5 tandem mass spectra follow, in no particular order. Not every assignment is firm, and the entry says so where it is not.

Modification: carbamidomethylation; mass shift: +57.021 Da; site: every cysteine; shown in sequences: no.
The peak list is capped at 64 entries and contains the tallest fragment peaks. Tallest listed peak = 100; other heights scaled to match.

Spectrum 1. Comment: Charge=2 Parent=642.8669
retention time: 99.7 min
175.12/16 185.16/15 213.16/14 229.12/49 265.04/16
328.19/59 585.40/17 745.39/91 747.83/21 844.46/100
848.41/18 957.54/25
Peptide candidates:
1) LDVLVNNAGITR (prob. 0.90)
PTMs: none; Precursor mass error: -0.4 ppm
Assignments:
| m/z | ion |
|---|---|
| 175.12 | y1 |
| 185.16 | internal-VL-CO |
| 213.16 | internal-VL |
| 229.12 | b2 |
| 328.19 | b3 |
| 745.39 | y7 |
| 844.46 | y8 |
| 957.54 | y9 |

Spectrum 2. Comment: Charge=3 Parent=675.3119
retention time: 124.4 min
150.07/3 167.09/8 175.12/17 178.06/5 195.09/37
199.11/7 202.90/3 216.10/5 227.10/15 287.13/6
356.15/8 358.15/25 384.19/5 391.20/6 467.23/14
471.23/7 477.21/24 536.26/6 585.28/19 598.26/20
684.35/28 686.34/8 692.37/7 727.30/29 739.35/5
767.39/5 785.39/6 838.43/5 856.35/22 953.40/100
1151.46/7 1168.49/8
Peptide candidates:
1) GHYLNVTANTPEEMYER (prob. 0.99)
PTMs: none; Precursor mass error: +1.6 ppm
Assignments:
| m/z | ion |
|---|---|
| 167.09 | a2 |
| 175.12 | y1 |
| 195.09 | b2 |
| 199.11 | internal-TP |
| 216.10 | internal-NT |
| 227.10 | internal-PE |
| 287.13 | y2-NH3 |
| 356.15 | internal-PEE |
| 358.15 | b3 |
| 384.19 | b7-H2O²⁺ |
| 391.20 | internal-YLN |
| 467.23 | y3 |
| 471.23 | b4 |
| 477.21 | y7²⁺ |
| 536.26 | b10²⁺ |
| 585.28 | b5 |
| 598.26 | y4 |
| 684.35 | b6 |
| 727.30 | y5 |
| 767.39 | b7-H2O |
| 785.39 | b7 |
| 838.43 | b8-H2O |
| 856.35 | y6 |
| 953.40 | y7 |
| 1151.46 | y9-NH3 |
| 1168.49 | y9 |

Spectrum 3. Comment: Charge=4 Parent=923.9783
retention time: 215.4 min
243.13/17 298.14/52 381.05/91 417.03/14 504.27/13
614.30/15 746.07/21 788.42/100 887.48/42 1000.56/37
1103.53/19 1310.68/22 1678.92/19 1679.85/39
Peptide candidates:
1) LEETIAGFNQILAGELDSLPEAAFYLVGNIEEVK (prob. 0.60)
2) anything else (prob. 0.40)
Assignments:
| m/z | ion |
|---|---|
| 243.13 | b2 |
| 298.14 | internal-PEA |
| 504.27 | y4 |
| 788.42 | y7 |
| 887.48 | y8 |
| 1000.56 | y9 |
| 1103.53 | b10 |
| 1310.68 | y11 |

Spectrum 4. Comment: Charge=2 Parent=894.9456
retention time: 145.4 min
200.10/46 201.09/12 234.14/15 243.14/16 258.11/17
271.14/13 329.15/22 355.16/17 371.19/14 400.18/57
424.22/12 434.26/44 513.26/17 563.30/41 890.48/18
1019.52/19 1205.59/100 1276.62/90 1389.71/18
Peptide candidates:
1) AAGAELAGEEDLVESISK (prob. 0.99)
PTMs: none; Precursor mass error: -1.3 ppm
Assignments:
| m/z | ion |
|---|---|
| 200.10 | b3 |
| 201.09 | internal-AE |
| 234.14 | y2 |
| 243.14 | a4 |
| 258.11 | internal-GAE |
| 271.14 | b4 |
| 329.15 | internal-AGAE |
| 371.19 | internal-GAEL |
| 400.18 | b5 |
| 434.26 | y4 |
| 513.26 | b6 |
| 563.30 | y5 |
| 890.48 | y8 |
| 1019.52 | y9 |
| 1205.59 | y11 |
| 1276.62 | y12 |
| 1389.71 | y13 |

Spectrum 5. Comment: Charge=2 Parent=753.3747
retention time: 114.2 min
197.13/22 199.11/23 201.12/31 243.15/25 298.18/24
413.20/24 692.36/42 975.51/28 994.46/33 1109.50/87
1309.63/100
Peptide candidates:
1) VPTVDTSNPFICR (prob. 0.90)
PTMs: only the fixed ones; Precursor mass error: +0.3 ppm
Assignments:
| m/z | ion |
|---|---|
| 197.13 | b2 |
| 199.11 | internal-PT |
| 201.12 | internal-TV |
| 298.18 | b3 |
| 692.36 | y5 |
| 1109.50 | y9 |
| 1309.63 | y11 |

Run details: The proteins underwent trypsin digestion. Recorded on Q Exactive.